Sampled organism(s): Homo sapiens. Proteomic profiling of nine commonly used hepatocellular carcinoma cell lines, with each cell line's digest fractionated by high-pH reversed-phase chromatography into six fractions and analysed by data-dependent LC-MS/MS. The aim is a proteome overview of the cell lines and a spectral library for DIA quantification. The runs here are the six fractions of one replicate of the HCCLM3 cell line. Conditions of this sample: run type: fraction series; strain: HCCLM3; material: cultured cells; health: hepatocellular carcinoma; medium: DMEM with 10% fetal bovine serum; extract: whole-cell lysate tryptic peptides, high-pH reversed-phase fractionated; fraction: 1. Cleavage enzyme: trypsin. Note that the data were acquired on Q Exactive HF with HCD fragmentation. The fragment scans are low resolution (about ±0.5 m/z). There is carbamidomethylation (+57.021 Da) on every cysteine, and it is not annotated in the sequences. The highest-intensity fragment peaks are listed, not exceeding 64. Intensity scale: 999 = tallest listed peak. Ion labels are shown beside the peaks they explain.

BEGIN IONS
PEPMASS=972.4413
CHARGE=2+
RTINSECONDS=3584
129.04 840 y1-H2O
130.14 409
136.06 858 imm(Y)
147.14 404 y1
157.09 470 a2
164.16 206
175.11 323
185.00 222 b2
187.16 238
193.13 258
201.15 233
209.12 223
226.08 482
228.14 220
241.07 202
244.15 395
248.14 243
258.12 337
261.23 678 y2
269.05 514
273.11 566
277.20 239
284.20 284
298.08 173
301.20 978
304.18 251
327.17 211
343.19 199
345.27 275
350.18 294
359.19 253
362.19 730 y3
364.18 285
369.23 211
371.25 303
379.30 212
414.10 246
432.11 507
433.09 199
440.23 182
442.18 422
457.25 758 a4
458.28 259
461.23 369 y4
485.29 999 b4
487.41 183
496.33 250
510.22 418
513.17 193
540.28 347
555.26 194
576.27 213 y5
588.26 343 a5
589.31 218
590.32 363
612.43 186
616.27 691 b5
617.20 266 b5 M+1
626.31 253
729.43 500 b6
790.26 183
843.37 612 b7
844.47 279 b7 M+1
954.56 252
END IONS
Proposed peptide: AIYHMLNMCSFDVTNK [confident, 99%]
Formula: C84H130N22O25S3
Cleavages seen: 10 of 15
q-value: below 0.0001
Protein match: V-type proton ATPase 116 kDa subunit a 2 (ATP6V0A2, Q9Y487)
Species: Homo sapiens
Neutral mass: 1942.868 Da